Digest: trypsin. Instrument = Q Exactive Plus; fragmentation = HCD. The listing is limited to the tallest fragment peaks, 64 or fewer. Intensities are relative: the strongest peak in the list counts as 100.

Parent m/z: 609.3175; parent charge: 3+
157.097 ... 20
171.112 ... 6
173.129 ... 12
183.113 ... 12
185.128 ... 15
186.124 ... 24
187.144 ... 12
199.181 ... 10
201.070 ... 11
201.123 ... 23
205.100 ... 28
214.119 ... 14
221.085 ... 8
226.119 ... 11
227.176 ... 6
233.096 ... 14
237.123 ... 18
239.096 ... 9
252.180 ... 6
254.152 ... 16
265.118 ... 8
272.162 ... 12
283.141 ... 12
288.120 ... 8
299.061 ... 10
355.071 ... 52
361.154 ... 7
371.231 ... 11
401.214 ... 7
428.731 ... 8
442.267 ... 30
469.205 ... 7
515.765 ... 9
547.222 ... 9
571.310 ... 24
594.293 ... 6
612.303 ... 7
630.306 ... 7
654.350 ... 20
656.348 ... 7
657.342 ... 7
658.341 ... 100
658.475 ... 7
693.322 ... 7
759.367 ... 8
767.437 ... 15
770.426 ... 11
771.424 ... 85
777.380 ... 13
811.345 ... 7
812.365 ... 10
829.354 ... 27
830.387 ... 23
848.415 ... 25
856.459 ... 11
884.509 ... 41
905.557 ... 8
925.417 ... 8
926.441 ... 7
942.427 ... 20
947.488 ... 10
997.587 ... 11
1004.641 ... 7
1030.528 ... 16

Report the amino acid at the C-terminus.
Arginine (R)

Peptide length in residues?
Peptide length = 17 residues.

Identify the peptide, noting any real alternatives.
TMQGEGPQLLLSEAVSR[+10.0083]
P(correct): 99%

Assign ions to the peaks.
AV internal at 171.112 | LS-CO internal at 173.129 | LS-H2O internal at 183.113 | y1 at 185.128 | LL-CO internal at 199.181 | LS internal at 201.123 | a2 at 205.100 | PQ internal at 226.119 | LL internal at 227.176 | b2 at 233.096 | y2-H2O at 254.152 | y2 at 272.162 | GPQ internal at 283.141 | SEA internal at 288.120 | b3 at 361.154 | y3 at 371.231 | y4 at 442.267 | b5 at 547.222 | y5 at 571.310 | y6 at 658.341 | y7 at 771.424 | b8-H2O at 811.345 | b8 at 829.354 | y8 at 884.509 | b9-NH3 at 925.417 | b9 at 942.427 | y9 at 997.587

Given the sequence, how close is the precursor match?
Expected m/z 609.3166; deviation +1.5 ppm.